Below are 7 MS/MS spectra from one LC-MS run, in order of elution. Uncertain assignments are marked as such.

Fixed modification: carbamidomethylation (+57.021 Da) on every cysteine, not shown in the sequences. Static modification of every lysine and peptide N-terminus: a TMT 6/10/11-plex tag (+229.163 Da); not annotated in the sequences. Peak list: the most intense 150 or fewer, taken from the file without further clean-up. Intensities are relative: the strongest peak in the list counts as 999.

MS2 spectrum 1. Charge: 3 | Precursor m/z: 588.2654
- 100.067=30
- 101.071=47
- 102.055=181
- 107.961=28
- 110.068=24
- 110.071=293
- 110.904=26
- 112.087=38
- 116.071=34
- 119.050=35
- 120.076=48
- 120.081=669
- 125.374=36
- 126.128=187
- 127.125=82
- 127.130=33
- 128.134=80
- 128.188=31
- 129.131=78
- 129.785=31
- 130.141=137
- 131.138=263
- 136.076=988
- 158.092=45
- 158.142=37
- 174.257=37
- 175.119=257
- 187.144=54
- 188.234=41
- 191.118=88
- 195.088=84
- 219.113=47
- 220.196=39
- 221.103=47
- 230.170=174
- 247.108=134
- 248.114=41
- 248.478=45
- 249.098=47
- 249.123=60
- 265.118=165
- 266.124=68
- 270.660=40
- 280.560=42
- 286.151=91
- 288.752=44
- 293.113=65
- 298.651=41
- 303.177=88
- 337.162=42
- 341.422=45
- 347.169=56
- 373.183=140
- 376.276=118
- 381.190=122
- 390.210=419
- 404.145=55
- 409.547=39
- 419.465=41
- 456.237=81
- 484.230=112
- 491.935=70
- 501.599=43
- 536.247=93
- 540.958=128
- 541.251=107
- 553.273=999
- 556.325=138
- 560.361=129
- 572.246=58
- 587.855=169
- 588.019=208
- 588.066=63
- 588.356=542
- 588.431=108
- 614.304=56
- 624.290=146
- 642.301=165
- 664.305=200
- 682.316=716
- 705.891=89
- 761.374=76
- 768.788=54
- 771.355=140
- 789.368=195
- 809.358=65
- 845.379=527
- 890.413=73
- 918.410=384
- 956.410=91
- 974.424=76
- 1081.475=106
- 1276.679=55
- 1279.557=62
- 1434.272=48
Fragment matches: none
Candidate: no peptide assigned

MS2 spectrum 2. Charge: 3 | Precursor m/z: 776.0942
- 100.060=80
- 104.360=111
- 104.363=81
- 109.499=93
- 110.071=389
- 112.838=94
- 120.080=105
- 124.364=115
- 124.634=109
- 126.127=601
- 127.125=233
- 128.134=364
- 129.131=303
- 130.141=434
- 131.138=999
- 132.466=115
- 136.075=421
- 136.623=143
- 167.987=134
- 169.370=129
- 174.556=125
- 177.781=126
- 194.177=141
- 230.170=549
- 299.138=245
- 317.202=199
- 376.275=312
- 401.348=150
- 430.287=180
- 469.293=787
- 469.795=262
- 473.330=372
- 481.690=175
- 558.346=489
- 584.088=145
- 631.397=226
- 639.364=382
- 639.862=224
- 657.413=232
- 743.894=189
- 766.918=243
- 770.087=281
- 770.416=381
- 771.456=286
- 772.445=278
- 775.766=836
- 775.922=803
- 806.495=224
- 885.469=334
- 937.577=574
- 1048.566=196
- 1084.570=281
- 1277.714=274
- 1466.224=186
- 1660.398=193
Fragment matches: none
Candidate: unassigned
Part of the spectrum fits: SIQVNYNPNEPPKPNR/3 at m/z 775.76, with 430.287 (b2+) | 558.346 (b3+) | 657.413 (b4+) | 771.456 (b5+) | 937.577 (y6+) | 1048.566 (b7+) | 1277.714 (y9+)

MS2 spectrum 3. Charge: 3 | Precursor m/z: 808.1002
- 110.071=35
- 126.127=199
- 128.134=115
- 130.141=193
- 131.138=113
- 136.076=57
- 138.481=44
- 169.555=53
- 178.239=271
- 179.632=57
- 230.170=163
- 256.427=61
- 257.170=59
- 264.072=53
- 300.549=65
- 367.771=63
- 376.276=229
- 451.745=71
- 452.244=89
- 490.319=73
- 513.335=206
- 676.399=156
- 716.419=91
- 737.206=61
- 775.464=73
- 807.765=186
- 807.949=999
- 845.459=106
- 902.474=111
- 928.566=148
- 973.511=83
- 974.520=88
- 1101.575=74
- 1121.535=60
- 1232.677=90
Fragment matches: none
Candidate: no peptide assigned

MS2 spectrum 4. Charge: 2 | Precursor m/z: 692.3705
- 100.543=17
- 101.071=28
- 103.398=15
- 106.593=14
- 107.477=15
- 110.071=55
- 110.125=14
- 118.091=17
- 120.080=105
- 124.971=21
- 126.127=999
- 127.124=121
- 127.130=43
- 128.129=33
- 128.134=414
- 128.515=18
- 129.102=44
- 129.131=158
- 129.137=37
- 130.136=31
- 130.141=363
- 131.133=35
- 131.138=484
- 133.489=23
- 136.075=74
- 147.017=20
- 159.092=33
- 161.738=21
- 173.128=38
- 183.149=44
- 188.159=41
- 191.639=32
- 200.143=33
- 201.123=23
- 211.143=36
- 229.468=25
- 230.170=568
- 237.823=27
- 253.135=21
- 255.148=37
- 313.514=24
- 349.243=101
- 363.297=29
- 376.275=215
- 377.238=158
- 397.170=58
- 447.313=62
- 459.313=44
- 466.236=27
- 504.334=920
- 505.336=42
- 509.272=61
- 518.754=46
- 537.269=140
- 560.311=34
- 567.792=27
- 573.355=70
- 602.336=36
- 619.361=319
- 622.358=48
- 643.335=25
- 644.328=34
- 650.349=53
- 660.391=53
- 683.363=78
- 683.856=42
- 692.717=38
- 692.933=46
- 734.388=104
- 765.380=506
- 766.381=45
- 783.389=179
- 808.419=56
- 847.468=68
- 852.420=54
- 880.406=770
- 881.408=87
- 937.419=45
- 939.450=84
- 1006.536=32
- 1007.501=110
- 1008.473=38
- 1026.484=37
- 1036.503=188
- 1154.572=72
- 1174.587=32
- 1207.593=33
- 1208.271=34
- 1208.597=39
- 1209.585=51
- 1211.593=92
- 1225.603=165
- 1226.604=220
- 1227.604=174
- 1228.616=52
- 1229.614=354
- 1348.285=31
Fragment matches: none
Candidate: unassigned

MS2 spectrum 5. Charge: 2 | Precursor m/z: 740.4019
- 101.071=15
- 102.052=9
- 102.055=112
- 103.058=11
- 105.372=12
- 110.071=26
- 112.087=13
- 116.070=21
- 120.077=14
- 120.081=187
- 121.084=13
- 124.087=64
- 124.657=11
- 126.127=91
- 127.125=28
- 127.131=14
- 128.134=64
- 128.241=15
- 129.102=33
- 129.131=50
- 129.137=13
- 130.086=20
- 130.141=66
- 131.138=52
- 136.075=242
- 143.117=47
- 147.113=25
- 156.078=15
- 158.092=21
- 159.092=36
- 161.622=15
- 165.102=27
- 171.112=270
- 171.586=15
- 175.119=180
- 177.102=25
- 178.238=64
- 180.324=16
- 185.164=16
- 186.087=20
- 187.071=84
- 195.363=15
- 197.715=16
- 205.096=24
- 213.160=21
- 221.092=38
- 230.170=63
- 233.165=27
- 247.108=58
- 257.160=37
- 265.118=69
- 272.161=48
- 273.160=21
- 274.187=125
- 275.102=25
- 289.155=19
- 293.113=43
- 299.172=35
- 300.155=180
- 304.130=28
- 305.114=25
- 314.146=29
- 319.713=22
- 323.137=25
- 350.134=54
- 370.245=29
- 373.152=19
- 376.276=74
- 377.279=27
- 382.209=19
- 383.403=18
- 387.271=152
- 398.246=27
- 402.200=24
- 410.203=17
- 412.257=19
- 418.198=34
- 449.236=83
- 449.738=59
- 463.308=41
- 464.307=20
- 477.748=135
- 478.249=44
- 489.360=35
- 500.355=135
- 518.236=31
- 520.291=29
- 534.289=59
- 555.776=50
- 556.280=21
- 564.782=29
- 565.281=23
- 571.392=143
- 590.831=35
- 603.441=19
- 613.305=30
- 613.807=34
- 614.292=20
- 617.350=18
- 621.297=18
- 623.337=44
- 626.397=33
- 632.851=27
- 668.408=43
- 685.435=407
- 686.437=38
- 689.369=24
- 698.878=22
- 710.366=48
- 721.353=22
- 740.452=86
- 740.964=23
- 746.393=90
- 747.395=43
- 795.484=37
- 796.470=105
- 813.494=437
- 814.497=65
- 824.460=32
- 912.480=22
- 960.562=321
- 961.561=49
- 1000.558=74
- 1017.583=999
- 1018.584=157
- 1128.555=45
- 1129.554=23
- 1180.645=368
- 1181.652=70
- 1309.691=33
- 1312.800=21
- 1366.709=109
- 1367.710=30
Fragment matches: none
Candidate: unidentified

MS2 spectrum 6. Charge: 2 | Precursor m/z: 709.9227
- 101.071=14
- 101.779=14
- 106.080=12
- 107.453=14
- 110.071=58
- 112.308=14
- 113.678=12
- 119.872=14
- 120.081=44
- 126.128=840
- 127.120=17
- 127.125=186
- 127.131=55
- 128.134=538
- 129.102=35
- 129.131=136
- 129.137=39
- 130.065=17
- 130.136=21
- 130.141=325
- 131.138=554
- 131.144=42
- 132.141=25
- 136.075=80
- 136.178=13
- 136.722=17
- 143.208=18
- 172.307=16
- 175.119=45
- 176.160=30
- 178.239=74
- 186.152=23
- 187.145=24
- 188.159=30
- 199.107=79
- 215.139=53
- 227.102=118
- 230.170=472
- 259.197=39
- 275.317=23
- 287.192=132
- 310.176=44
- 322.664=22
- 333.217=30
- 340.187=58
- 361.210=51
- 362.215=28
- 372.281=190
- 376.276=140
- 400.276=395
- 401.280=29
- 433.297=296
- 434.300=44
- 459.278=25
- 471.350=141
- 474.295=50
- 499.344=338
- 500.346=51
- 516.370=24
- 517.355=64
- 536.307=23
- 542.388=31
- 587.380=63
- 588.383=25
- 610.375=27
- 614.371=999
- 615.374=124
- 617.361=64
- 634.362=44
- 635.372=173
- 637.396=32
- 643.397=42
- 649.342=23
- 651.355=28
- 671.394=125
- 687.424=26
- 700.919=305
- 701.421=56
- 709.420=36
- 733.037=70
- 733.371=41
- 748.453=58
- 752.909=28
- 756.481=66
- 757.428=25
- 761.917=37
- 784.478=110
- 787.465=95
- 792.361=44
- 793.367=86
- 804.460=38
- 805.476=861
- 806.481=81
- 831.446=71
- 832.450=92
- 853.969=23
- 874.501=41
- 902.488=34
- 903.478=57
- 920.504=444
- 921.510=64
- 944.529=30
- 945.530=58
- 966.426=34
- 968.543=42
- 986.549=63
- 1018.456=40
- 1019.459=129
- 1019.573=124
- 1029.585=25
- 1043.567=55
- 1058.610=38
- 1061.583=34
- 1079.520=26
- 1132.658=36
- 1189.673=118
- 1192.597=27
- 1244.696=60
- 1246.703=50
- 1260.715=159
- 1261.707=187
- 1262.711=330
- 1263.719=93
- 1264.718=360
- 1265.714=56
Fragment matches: none
Candidate: not identified

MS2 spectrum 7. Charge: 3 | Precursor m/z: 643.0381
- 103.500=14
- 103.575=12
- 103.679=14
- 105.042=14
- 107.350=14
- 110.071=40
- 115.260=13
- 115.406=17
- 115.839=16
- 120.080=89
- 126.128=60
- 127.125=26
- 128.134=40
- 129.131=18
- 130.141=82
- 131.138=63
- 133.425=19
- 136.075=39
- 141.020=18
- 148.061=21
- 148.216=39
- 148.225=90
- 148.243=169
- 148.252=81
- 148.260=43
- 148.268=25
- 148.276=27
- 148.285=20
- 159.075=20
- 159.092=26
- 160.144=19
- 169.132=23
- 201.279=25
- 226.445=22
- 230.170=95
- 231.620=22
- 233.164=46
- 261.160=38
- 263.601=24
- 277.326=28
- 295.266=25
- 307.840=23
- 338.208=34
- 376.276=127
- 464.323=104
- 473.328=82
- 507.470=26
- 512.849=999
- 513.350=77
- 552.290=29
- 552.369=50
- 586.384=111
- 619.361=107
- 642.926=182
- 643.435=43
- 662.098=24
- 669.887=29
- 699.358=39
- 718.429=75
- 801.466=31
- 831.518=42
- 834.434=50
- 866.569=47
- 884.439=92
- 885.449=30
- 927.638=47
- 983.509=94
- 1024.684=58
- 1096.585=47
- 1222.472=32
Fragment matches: 126.128 (reporter ion) | 127.125 (reporter ion) | 128.134 (reporter ion) | 129.131 (reporter ion) | 130.141 (reporter ion) | 131.138 (reporter ion) | 136.075 (immonium Y) | 159.092 (immonium W) | 230.170 (intact tag) | 376.276 (y1+) | 718.429 (y4+) | 831.518 (y5+) | 983.509 (b5+) | 1096.585 (b6+)
Candidate: M[+15.9949]RTYWLLGERK
Estimated confidence: weak, 45%
Not ruled out: other (weak, 55%)

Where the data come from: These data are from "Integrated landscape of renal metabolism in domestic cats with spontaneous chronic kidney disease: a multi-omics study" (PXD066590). Sample: Felis catus. Conditions of this sample: material: kidney medulla. Cleavage enzyme: trypsin. The mass spectrometer was Orbitrap Fusion Lumos.